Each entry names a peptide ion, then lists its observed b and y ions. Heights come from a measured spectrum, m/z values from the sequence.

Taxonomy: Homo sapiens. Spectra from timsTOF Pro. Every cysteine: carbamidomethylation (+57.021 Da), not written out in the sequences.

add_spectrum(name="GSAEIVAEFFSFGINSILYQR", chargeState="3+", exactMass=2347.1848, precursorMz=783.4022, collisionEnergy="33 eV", data={458.225: (952, "b5"), 466.241: (79, "y3"), 503.788: (1000, "y8++"), 557.293: (651, "b6"), 579.325: (793, "y4"), 692.409: (508, "y5"), 757.373: (802, "b8"), 779.441: (349, "y6"), 893.484: (421, "y7"), 896.457: (627, "y15++"), 904.441: (143, "b9"), 1063.589: (206, "y9"), 1210.658: (349, "y10"), 1297.690: (190, "y11")})

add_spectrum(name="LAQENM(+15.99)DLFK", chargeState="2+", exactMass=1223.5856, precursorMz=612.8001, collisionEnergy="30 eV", data={294.181: (655, "y2"), 313.187: (533, "b3"), 407.265: (751, "y3"), 442.230: (612, "b4"), 522.292: (279, "y4"), 669.328: (249, "y5"), 703.308: (146, "b6"), 783.371: (406, "y6"), 818.335: (1000, "b7"), 912.413: (764, "y7"), 931.419: (588, "b8"), 1040.472: (570, "y8"), 1111.509: (370, "y9")})

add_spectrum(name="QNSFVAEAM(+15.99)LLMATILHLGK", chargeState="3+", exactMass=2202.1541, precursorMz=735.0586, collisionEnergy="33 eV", data={243.109: (262, "b2"), 317.218: (508, "y3"), 330.141: (358, "b3"), 391.250: (284, "y7++"), 426.769: (759, "y8++"), 454.277: (1000, "y4"), 477.209: (422, "b4"), 492.289: (738, "y9++"), 567.361: (422, "y5"), 576.278: (508, "b5"), 605.373: (604, "y11++"), 647.315: (332, "b6"), 678.891: (915, "y12++"), 680.445: (294, "y6"), 714.409: (294, "y13++"), 776.357: (48, "b7"), 778.931: (567, "y14++"), 781.493: (332, "y7"), 814.449: (776, "y15++"), 847.394: (267, "b8"), 852.530: (524, "y8"), 863.983: (610, "y16++"), 937.518: (717, "y17++"), 981.034: (588, "y18++"), 983.571: (364, "y9"), 994.430: (337, "b9"), 1038.055: (449, "y19++"), 1096.655: (422, "y10"), 1107.514: (284, "b10")})

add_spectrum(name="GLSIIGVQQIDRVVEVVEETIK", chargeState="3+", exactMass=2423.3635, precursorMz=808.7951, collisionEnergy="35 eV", data={258.145: (724, "b3"), 640.403: (543, "b7"), 892.991: (1000, "y15++"), 942.525: (905, "y16++"), 971.036: (800, "y17++"), 1027.578: (619, "y18++")})

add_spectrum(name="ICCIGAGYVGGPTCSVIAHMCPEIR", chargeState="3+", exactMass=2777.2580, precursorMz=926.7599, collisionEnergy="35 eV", data={274.122: (588, "b2"), 288.203: (513, "y2"), 434.153: (456, "b3"), 547.237: (443, "b4"), 604.258: (456, "b5"), 675.295: (399, "b6"), 805.370: (342, "y6"), 864.405: (924, "y15++"), 892.916: (570, "y16++"), 895.380: (234, "b8"), 942.428: (1000, "y7"), 942.450: (342, "y17++"), 994.448: (544, "b9"), 1013.466: (215, "y8"), 1051.470: (247, "b10"), 1052.492: (766, "y19++"), 1052.975: (209, "b20++"), 1088.011: (487, "y20++"), 1116.522: (481, "y21++"), 1253.079: (266, "y23++")})

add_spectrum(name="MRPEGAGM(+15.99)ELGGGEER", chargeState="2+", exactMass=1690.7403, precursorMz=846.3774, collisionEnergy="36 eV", data={571.266: (731, "b5"), 604.269: (1000, "y6"), 642.303: (463, "b6"), 699.324: (759, "b7"), 717.353: (769, "y7"), 846.360: (759, "b8"), 846.395: (917, "y8")})

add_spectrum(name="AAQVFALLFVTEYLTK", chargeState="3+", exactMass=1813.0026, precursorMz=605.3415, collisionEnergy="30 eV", data={271.140: (1000, "b3"), 588.314: (517, "b6"), 754.398: (464, "y6"), 814.482: (454, "b8"), 853.467: (536, "y7")})

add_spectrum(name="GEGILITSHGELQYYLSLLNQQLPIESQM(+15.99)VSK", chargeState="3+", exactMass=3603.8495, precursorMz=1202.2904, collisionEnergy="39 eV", data={333.213: (475, "y3"), 480.249: (451, "y4"), 695.339: (1000, "y6"), 749.880: (983, "b14++"), 824.382: (541, "y7"), 887.954: (590, "b16++"), 915.985: (524, "y16++"), 988.012: (836, "b18++"), 1034.519: (74, "y9"), 1044.554: (853, "b19++"), 1147.603: (377, "y10"), 1286.176: (467, "b23++")})

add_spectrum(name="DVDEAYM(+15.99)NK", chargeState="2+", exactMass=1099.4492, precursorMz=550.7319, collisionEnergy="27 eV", data={215.103: (481, "b2"), 330.130: (300, "b3"), 408.191: (473, "y3"), 459.172: (827, "b4"), 530.209: (247, "b5"), 571.254: (309, "y4"), 642.292: (519, "y5"), 771.334: (161, "y6"), 886.361: (1000, "y7")})

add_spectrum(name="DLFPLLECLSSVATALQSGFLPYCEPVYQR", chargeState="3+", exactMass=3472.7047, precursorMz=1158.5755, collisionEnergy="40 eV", data={376.187: (292, "b3"), 586.324: (564, "b5"), 606.279: (819, "y9++"), 662.362: (356, "y5"), 662.821: (1000, "y10++"), 699.408: (441, "b6"), 791.405: (48, "y6"), 828.450: (292, "b7"), 872.412: (404, "y14++"), 928.954: (500, "y15++"), 951.435: (266, "y7"), 964.472: (128, "y16++"), 1211.551: (569, "y9"), 1324.635: (351, "y10"), 1615.757: (372, "y13")})

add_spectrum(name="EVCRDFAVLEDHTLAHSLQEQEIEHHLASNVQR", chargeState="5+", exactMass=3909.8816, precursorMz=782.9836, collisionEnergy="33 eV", data={402.246: (294, "y3"), 404.176: (1000, "b6++"), 439.695: (448, "b7++"), 462.754: (557, "y8++"), 674.358: (521, "y6"), 716.868: (459, "y12++"), 736.335: (474, "b12++"), 780.898: (376, "y13++"), 786.859: (278, "b13++"), 787.442: (474, "y7"), 807.345: (567, "b6"), 845.419: (567, "y14++"), 878.383: (268, "b7"), 878.920: (521, "b15++"), 909.448: (567, "y15++"), 924.501: (309, "y8"), 947.449: (180, "b16++"), 965.990: (716, "y16++"), 977.451: (397, "b8"), 1009.506: (454, "y17++"), 1061.560: (57, "y9"), 1090.535: (211, "b9"), 1219.578: (134, "b10"), 1334.604: (263, "b11")})